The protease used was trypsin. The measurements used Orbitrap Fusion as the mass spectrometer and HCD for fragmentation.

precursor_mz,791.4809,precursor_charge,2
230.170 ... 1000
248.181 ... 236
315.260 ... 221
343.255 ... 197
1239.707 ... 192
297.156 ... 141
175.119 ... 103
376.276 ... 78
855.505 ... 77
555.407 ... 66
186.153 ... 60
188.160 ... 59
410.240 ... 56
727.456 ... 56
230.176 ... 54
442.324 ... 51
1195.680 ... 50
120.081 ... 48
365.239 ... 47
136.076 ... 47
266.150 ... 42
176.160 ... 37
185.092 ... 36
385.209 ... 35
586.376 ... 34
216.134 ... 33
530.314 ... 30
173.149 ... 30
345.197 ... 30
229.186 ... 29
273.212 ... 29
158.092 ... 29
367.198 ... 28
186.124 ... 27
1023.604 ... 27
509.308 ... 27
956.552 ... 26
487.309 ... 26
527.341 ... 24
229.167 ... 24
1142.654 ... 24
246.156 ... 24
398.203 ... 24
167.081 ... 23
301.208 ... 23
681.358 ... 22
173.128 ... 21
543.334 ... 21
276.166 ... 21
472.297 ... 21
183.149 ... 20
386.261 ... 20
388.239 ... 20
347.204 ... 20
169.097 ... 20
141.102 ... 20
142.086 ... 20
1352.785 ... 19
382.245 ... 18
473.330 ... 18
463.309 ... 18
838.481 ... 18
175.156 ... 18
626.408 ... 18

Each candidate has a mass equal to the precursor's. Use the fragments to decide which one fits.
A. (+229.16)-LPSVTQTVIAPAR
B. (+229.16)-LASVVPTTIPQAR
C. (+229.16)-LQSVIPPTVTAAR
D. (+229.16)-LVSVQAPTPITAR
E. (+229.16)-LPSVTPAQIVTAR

Answer: E ((+229.16)-LPSVTPAQIVTAR).

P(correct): 99%
Marked peaks:
* 175.119 = y_1
* 246.156 = y_2
* 347.204 = y_3
* 855.505 = y_8
* 956.552 = y_9
* 1142.654 = y_11
* 1239.707 = y_12
* 343.255 = b_1
* 527.341 = b_3
* 626.408 = b_4
* 727.456 = b_5
* 1023.604 = b_8
* 158.092 = y_1-NH3
* 838.481 = y_8-NH3
* 315.260 = a_1
* 297.156 = int. PAQ
* 385.209 = int. PSVT
* 398.203 = int. TPAQ
* 410.240 = int. PAQI
* 509.308 = int. PAQIV
* 230.170 = cleaved tag